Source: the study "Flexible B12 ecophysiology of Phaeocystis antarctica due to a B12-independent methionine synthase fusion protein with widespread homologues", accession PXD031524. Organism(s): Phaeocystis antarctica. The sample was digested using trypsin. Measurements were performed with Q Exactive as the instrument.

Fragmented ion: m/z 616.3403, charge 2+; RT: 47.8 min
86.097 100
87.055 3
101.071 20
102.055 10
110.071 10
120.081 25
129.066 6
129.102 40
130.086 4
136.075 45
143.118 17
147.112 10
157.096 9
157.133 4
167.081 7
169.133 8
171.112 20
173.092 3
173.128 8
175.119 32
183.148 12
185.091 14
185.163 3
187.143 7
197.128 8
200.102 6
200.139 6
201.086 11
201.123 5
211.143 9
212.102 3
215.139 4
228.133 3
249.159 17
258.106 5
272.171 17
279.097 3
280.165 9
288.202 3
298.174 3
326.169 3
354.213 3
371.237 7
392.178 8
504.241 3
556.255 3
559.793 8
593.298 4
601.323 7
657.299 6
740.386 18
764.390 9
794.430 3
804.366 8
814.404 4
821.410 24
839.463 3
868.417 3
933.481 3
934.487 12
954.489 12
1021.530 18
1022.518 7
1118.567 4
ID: IPSIGYTEPVR (confidence 0.90)
PTMs: none
Cleavages seen: 8 of 10
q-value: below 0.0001
Species: Phaeocystis antarctica
Measured neutral mass: 1230.666 Da
Order not shown by the fragments: T7-E8, P9-V10
Assigned peaks: L/I immonium = 86.097; Y immonium = 136.075; y1 = 175.119; y7 = 821.410; int. IG = 171.112; y9 = 1021.530; int. IG-CO = 143.118; int. PS = 185.091; a2 = 183.148; y8 = 934.487; E immonium = 102.055; y6 = 764.390; b3-H2O = 280.165; b2 = 211.143; int. PS-CO = 157.096; int. PV = 197.128; y10^2+ = 559.793; int. SI-CO = 173.128; int. PV-CO = 169.133; y3 = 371.237; y5 = 601.323; int. PS-H2O = 167.081; int. SI = 201.123; y10 = 1118.567; int. EPV = 326.169; b3 = 298.174; y3-NH3 = 354.213